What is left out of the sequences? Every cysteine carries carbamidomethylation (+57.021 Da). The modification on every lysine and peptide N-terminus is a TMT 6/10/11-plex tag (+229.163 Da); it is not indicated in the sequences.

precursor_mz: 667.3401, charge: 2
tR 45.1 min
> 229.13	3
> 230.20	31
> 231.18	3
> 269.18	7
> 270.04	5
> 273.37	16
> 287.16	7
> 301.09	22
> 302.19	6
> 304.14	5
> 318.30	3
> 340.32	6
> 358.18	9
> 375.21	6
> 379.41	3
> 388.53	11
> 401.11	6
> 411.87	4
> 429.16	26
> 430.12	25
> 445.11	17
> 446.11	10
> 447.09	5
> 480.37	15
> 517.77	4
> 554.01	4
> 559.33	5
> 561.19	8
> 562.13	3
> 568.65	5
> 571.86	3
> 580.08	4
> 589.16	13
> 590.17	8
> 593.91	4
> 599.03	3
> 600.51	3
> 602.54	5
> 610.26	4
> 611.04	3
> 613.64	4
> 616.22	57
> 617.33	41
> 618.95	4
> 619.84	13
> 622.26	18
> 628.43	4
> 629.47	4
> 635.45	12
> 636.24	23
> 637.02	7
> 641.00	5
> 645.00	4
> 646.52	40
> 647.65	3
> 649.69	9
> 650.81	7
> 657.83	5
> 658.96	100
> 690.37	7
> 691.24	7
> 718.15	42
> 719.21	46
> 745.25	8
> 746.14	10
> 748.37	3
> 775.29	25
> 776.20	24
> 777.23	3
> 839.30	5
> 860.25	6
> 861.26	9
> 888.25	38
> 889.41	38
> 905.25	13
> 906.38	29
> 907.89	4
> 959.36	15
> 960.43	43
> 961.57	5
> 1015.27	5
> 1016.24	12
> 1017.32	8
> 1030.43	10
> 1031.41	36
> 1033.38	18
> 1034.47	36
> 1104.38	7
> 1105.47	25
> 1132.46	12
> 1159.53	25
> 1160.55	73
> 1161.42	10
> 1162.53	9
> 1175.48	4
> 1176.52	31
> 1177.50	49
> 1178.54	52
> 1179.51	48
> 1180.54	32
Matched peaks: 304.14 -> y2 +ER; 375.21 -> y3 +A; 446.11 -> y4 +A; 559.33 -> y5 +L; 616.22 -> y6 +G; 745.25 -> y7 +E; 905.25 -> y8 +C; 1033.38 -> y9 +Q; 301.09 -> b1 +A; 429.16 -> b2 +Q; 589.16 -> b3 +C; 718.15 -> b4 +E; 775.29 -> b5 +G; 888.25 -> b6 +L; 959.36 -> b7 +A; 1030.43 -> b8 +A; 1159.53 -> b9 +E; 1015.27 -> y9-18; 401.11 -> a2; 561.19 -> a3
Sequence: AQCEGLAAER
Certainty: 99%
Other contenders: -
Share of listed intensity explained: 23%
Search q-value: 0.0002
Protein's organism: Paratrimastix pyriformis
Neutral mass: 1332.666 Da
Residues the ladder does not order: none

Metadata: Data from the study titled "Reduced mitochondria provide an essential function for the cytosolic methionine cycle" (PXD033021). Sampled organism(s): Paratrimastix pyriformis. Recorded for this sample: material: cells; tmt channels: differential centrifugation subcellular fractions (LOPIT). Proteins were cut into peptides with trypsin. For these measurements the instrument was Orbitrap Fusion and fragmentation was done by CID. Low-resolution MS/MS; allow 0.5 m/z on fragment masses.